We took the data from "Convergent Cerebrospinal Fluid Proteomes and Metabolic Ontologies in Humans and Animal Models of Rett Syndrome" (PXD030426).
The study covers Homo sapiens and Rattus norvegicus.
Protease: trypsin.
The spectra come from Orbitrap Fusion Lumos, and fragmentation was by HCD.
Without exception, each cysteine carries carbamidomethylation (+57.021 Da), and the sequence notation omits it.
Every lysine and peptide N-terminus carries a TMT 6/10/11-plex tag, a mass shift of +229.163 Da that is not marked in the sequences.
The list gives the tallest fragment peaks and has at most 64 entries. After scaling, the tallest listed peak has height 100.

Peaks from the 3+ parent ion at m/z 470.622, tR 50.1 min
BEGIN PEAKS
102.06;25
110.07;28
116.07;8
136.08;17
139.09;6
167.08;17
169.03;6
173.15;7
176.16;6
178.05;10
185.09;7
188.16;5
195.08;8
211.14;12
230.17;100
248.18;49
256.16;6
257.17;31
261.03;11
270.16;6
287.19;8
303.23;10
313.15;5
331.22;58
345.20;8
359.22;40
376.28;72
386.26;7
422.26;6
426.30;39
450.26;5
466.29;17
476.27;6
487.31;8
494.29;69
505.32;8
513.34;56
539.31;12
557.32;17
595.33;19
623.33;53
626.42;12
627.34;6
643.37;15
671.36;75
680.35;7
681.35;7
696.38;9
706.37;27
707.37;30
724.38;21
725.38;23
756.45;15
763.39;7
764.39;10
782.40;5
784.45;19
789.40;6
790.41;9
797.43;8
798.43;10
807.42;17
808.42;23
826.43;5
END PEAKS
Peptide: EPTNLLHK
Reliability: 99%
Mods: only the fixed ones; Molecular formula: C58[13C]8H110N14[15N]2O17; Monoisotopic mass: 1408.8444 Da; Share of listed intensity explained: 46%; Bond coverage: 6 of 7; Taxon: Homo sapiens; Observed mass: 1408.844 Da; Stretches of unproven order: P2-T3
Peak labels:
BEGIN PEAKS
102.06;25 = imm E
110.07;28 = imm H
116.07;8 = ?
136.08;17 = ?
139.09;6 = ?
167.08;17 = ?
169.03;6 = ?
173.15;7 = ?
176.16;6 = ?
178.05;10 = ?
185.09;7 = ?
188.16;5 = ?
195.08;8 = ?
211.14;12 = ?
230.17;100 = whole tag
248.18;49 = ?
256.16;6 = ?
257.17;31 = y2^2
261.03;11 = ?
270.16;6 = ?
287.19;8 = ?
303.23;10 = ?
313.15;5 = int PTN
331.22;58 = a1
345.20;8 = ?
359.22;40 = b1
376.28;72 = y1
386.26;7 = ?
422.26;6 = ?
426.30;39 = ?
450.26;5 = ?
466.29;17 = ?
476.27;6 = ?
487.31;8 = ?
494.29;69 = ?
505.32;8 = ?
513.34;56 = y2
539.31;12 = b3-H2O
557.32;17 = b3
595.33;19 = ?
623.33;53 = ?
626.42;12 = y3
627.34;6 = ?
643.37;15 = a4
671.36;75 = b4
680.35;7 = ?
681.35;7 = ?
696.38;9 = ?
706.37;27 = ?
707.37;30 = ?
724.38;21 = ?
725.38;23 = ?
756.45;15 = a5
763.39;7 = ?
764.39;10 = ?
782.40;5 = ?
784.45;19 = b5
789.40;6 = ?
790.41;9 = ?
797.43;8 = ?
798.43;10 = ?
807.42;17 = ?
808.42;23 = ?
826.43;5 = ?
END PEAKS